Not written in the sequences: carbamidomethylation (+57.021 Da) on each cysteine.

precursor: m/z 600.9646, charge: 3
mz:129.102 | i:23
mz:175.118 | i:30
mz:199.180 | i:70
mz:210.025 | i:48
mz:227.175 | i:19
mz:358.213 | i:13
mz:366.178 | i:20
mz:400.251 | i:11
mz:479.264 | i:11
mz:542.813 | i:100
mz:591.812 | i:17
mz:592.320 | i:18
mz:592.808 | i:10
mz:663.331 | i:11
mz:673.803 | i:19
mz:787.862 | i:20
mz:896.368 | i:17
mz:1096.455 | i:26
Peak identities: {"1096.455": "y10", "673.803": "y12++ +HL", "787.862": "y14++ +VE", "227.175": "b2 +LL", "129.102": "y1-H2O", "199.180": "a2", "366.178": "internal VEH", "479.264": "internal LVEH"}
Interpretation: LLVEHLAESGCEQTSK (probable, 90%)
Modified residues: only the fixed ones | Elemental formula: C75H125N21O28S | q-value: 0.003 | Protein match: Uncharacterized protein (PP_1959, Q88LH3) | Location: 332-347 | Species: Pseudomonas putida | Neutral mass: 1799.872 Da | Residues the ladder does not order: V3-E4, H5-L6, A7-K16

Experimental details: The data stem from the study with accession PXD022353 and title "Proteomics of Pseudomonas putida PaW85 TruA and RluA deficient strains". The specimen is from Pseudomonas putida KT2440. Digestion of the proteins employed trypsin. The instrument was LTQ Orbitrap XL.